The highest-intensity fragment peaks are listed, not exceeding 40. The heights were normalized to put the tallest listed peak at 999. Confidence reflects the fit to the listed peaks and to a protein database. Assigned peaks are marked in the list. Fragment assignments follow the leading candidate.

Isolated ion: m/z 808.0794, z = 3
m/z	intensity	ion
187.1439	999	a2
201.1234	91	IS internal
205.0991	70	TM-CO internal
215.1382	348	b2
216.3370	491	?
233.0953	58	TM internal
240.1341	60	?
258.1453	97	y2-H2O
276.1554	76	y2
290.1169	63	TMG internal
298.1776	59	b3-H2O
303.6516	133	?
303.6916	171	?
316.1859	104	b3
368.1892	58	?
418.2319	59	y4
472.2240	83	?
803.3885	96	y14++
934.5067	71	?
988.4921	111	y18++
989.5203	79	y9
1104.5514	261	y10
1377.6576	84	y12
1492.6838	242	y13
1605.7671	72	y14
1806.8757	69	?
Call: TITMGISLLDC[+57.0215]IDSNIEKAAEK
Assignment confidence: 0.90
Close rivals: none found
Mods: carbamidomethylation on C11
Explained intensity: 72%
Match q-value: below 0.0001
Protein: UPF0210 protein SMU_73 (SMU_73, Q8DWH7)
Protein's organism: Streptococcus mutans
Residues whose order the peaks leave open: T1-I2, G5-L8, C11-I12, S14-K18, E21-K22

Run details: Sampled organism(s): Streptococcus mutans serotype C. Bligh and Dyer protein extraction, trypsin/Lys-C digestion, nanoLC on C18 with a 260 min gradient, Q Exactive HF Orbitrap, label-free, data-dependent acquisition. Sample details: material: cytoplasmic membrane; medium: Terleckyj defined medium; genotype: wild type. The proteins had been digested by trypsin. Instrument = Q Exactive HF.